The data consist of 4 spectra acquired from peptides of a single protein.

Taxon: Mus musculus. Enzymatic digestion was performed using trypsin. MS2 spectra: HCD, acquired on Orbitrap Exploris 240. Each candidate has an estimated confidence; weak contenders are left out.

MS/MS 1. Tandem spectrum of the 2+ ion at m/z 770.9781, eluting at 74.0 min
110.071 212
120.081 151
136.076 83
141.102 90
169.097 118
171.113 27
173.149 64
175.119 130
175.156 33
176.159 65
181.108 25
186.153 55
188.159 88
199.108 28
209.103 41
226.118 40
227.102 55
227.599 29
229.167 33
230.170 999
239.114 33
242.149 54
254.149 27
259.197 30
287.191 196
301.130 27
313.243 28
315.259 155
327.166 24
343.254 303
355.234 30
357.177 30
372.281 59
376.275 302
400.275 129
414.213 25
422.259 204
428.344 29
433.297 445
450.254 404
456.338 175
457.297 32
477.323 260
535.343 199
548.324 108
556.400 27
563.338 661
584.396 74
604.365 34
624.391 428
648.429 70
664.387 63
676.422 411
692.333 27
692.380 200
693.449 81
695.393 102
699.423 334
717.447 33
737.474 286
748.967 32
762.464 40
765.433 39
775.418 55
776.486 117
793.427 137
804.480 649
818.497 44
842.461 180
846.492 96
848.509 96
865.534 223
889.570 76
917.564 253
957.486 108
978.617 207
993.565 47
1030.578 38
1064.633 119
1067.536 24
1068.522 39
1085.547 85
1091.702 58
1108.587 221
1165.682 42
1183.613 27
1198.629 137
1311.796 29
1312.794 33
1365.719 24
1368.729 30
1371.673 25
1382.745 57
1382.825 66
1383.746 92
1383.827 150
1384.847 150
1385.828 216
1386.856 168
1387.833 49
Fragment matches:
376.275: y1 +K[TMT6plex]
477.323: y2 +T
624.391: y3 +F
737.474: y4 +I
865.534: y5 +Q
978.617: y6 +L
1091.702: y7 +L
287.191: b1 +[TMT6plex]-G
450.254: b2 +Y
563.338: b3 +L
676.422: b4 +L
804.480: b5 +Q
917.564: b6 +I
1064.633: b7 +F
1165.682: b8 +T
848.509: y5-NH3
259.197: a1
422.259: a2
535.343: a3
648.429: a4
776.486: a5
889.570: a6
762.464: precursor-NH3²⁺
242.149: int(LQ)
355.234: int(LLQ)
120.081: immonium F
136.076: immonium Y
230.170: tag ion
Putative peptide: [TMT6plex]-GYLLQIFTK[TMT6plex] (near certain, 99%)

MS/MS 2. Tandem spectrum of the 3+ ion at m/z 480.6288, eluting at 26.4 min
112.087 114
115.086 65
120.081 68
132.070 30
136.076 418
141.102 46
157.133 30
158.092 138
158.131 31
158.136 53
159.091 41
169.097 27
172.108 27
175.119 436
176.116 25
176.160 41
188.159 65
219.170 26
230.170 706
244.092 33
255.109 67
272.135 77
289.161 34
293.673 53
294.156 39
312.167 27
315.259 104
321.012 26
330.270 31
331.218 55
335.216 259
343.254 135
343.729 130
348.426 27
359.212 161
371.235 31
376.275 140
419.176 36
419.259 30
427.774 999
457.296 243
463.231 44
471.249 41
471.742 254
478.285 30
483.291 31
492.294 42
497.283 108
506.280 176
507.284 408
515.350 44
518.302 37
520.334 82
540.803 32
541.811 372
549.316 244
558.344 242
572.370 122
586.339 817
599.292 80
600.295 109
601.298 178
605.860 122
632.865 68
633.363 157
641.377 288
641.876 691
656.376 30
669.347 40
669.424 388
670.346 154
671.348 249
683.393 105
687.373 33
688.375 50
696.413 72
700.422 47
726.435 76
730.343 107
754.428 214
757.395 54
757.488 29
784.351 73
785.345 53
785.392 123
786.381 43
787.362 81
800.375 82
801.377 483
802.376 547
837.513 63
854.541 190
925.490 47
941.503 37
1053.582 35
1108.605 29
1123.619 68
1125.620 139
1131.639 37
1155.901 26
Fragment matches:
376.275: y1 +K[TMT6plex]
343.729: y4²⁺ +PGR
757.488: y5 +A
854.541: y6 +P
427.774: y6²⁺
492.294: y7²⁺ +E
549.316: y8²⁺ +N
343.254: b1 +[TMT6plex]-I
457.296: b2 +N
586.339: b3 +E
683.393: b4 +P
754.428: b5 +A
515.350: y2-NH3
572.370: y3-NH3
669.424: y4-NH3
335.216: y4-NH3²⁺
837.513: y6-NH3
419.259: y6-NH3²⁺
483.291: y7-H2O²⁺
540.803: y8-NH3²⁺
315.259: a1
558.344: a3
726.435: a5
112.087: immonium R-NH3
230.170: tag ion
Putative peptide: [TMT6plex]-INEPAPGRK[TMT6plex] (near certain, 99%)

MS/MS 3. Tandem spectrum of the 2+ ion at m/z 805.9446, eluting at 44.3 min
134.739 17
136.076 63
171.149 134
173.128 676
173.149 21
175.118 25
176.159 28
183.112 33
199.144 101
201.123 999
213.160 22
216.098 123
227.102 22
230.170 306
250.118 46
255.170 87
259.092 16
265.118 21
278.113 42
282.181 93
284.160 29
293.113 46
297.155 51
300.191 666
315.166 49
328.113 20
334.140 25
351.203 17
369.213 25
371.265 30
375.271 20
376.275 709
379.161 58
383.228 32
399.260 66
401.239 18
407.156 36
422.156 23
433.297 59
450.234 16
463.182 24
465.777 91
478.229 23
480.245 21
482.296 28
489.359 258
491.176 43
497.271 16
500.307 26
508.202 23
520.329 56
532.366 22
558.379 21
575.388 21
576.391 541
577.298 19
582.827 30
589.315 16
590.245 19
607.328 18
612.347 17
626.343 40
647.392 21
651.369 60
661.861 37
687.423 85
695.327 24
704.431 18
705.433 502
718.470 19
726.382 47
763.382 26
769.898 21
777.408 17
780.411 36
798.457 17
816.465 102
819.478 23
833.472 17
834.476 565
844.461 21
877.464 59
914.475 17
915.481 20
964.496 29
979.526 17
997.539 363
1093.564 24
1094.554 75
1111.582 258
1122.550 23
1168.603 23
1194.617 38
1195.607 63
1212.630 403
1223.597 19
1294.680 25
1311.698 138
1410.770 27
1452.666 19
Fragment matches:
376.275: y1 +K[TMT6plex]
489.359: y2 +I
576.391: y3 +S
705.433: y4 +E
834.476: y5 +E
997.539: y6 +Y
1111.582: y7 +N
1212.630: y8 +T
1311.698: y9 +V
1410.770: y10 +V
201.123: b2 +SI
300.191: b3 +V
399.260: b4 +V
500.307: b5 +T
777.408: b7 +NY
558.379: y3-H2O
687.423: y4-H2O
816.465: y5-H2O
979.526: y6-H2O
1093.564: y7-H2O
1094.554: y7-NH3
1194.617: y8-H2O
1195.607: y8-NH3
1294.680: y9-NH3
183.112: b2-H2O
282.181: b3-H2O
482.296: b5-H2O
173.128: a2
371.265: a4
171.149: int(VV-CO)
199.144: int(VV)
213.160: int(IV)
216.098: int(TN)
250.118: int(NY-CO)
259.092: int(EE)
265.118: int(YE-CO)
278.113: int(NY)
293.113: int(YE)
297.155: int(VTN-H2O)
315.166: int(VTN)
379.161: int(TNY)
407.156: int(NYE)
422.156: int(YEE)
478.229: int(VTNY)
508.202: int(TNYE)
136.076: immonium Y
230.170: tag ion
Putative peptide: SIVVTNYEESIK[TMT6plex] (near certain, 99%)

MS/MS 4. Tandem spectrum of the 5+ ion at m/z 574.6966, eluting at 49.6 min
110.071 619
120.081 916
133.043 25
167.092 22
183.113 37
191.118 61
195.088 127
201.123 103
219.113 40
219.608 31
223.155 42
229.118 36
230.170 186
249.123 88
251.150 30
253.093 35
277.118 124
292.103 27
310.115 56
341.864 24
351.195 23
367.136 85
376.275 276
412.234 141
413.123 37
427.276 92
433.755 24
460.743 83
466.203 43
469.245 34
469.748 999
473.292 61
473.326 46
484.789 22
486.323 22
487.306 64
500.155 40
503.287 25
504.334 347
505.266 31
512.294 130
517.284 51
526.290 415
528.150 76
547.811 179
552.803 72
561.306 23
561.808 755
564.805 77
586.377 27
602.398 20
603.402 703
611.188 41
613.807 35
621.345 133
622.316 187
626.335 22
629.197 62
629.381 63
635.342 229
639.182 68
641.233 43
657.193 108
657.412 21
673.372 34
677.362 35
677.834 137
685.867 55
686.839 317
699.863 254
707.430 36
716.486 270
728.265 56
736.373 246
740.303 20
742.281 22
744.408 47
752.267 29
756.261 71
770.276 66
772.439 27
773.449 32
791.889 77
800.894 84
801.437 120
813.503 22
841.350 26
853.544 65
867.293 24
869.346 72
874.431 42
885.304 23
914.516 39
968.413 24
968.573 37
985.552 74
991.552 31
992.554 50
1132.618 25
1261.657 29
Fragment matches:
376.275: y1 +K[TMT6plex]
504.334: y2 +Q
603.402: y3 +V
716.486: y4 +I
853.544: y5 +H
427.276: y5²⁺
968.573: y6 +D
484.789: y6²⁺
564.805: y7²⁺ +C[Carbamidomethyl]
622.316: y8²⁺ +D
686.839: y9²⁺ +E
736.373: y10²⁺ +V
800.894: y11²⁺ +E
874.431: y12²⁺ +F
195.088: b2 +HG
310.115: b3 +D
367.136: b4 +G
466.203: b5 +V
412.234: b6²⁺ +K[TMT6plex]
469.748: b7²⁺ +D
526.290: b8²⁺ +I
351.195: b8³⁺
561.808: b9²⁺ +A
635.342: b10²⁺ +F
699.863: b11²⁺ +E
486.323: y2-H2O
487.306: y2-NH3
586.377: y3-NH3
613.807: y8-NH3²⁺
677.834: y9-H2O²⁺
791.889: y11-H2O²⁺
292.103: b3-H2O
460.743: b7-H2O²⁺
517.284: b8-H2O²⁺
552.803: b9-H2O²⁺
626.335: b10-H2O²⁺
167.092: a2
191.118: int(AF-CO)
201.123: int(DI-CO)
219.113: int(AF)
223.155: int(HI-CO)
229.118: int(DI)
249.123: int(FE-CO)
251.150: int(HI)
253.093: int(DH)
277.118: int(FE)
413.123: int(C[Carbamidomethyl]DH)
473.292: int(K[TMT6plex]D)
528.150: int(DC[Carbamidomethyl]DH)
629.381: int(DGVK[TMT6plex])
657.412: int(K[TMT6plex]DIA)
110.071: immonium H
120.081: immonium F
133.043: immonium C(cam)
230.170: tag ion
Putative peptide: HGDGVK[TMT6plex]DIAFEVEDC[Carbamidomethyl]DHIVQK[TMT6plex] (near certain, 99%)

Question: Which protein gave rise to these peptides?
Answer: 4-hydroxyphenylpyruvate dioxygenase (Hpd, P49429).

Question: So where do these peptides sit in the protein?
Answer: HGDGVKDIAFEVEDCDHIVQK (89-109), SIVVTNYEESIK (226-237), INEPAPGRK (240-248), GYLLQIFTK (330-338).

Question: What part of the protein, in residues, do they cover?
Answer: Residues covered: 51; residues in the protein: 393; coverage: 13%.